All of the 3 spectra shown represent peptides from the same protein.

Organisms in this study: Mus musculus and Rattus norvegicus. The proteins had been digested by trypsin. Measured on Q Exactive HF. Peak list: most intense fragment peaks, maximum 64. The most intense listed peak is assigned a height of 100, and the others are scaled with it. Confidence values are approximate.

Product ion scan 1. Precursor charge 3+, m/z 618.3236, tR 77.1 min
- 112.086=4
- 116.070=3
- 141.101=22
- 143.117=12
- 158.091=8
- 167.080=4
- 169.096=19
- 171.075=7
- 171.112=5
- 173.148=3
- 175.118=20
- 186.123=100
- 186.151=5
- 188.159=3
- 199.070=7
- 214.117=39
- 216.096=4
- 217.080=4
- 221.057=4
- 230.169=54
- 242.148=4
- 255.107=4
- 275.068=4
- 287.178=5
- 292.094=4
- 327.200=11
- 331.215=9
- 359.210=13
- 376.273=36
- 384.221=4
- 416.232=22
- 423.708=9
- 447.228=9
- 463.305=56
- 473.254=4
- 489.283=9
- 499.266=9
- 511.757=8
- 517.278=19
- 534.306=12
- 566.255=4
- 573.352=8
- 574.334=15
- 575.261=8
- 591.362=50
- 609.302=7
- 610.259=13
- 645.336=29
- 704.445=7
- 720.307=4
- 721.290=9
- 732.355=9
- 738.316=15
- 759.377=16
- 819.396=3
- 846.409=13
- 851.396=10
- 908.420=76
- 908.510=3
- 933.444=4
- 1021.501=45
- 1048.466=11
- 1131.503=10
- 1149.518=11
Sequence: [+229.1629]-EGTQNSSDTLQSK[+229.1629] - almost certain, 99%
Fragment matches: 376.273 (y1), 463.305 (y2), 591.362 (y3), 704.445 (y4), 359.210 (b1), 416.232 (b2), 517.278 (b3), 645.336 (b4), 759.377 (b5), 846.409 (b6), 933.444 (b7), 1048.466 (b8), 1149.518 (b9), 573.352 (y3-H2O), 574.334 (y3-NH3), 287.178 (y3-H2O++), 499.266 (b3-H2O), 1131.503 (b9-H2O), 331.215 (a1), 489.283 (a3), 230.169 (cleaved tag)

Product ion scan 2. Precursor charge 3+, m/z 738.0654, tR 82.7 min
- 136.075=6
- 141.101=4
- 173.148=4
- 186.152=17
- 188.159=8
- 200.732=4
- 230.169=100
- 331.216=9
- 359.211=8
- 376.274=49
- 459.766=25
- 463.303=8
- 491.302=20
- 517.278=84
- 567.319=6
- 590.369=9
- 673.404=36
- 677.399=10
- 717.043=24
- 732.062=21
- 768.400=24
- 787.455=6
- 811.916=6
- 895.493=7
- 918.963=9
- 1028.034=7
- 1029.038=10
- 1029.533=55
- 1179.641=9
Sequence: [+229.1629]-ESK[+229.1629]DDVSSTQSVDK[+229.1629] - almost certain, 99%
Fragment matches: 376.274 (y1), 491.302 (y2), 590.369 (y3), 677.399 (y4), 1179.641 (y9), 359.211 (b1), 459.766 (b4++), 517.278 (b5++), 768.400 (b10++), 811.916 (b11++), 918.963 (b13++), 787.455 (y5-H2O), 331.216 (a1), 732.062 (precursor-H2O+++), 230.169 (cleaved tag)

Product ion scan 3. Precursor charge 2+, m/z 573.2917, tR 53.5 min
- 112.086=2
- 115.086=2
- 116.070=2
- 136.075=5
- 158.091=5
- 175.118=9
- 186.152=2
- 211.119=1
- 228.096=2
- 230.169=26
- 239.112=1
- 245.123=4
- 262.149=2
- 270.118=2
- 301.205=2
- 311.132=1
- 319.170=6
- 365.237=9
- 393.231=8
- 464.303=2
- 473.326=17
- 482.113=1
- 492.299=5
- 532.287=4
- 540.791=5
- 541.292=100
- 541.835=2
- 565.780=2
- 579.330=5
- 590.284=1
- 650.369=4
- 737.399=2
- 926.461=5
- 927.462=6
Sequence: [+229.1629]-YVSASM[+15.9949]SR - almost certain, 99%
Fragment matches: 175.118 (y1), 262.149 (y2), 393.231 (b1), 492.299 (b2), 579.330 (b3), 650.369 (b4), 737.399 (b5), 158.091 (y1-NH3), 245.123 (y2-NH3), 590.284 (y6-CH4SO), 365.237 (a1), 464.303 (a2), 541.292 (precursor-CH4SO++), 112.086 (immonium R-NH3), 136.075 (immonium Y), 230.169 (cleaved tag)

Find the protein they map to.
Xin actin-binding repeat-containing protein 2 (Xirp2, Q71LX6, Rattus norvegicus).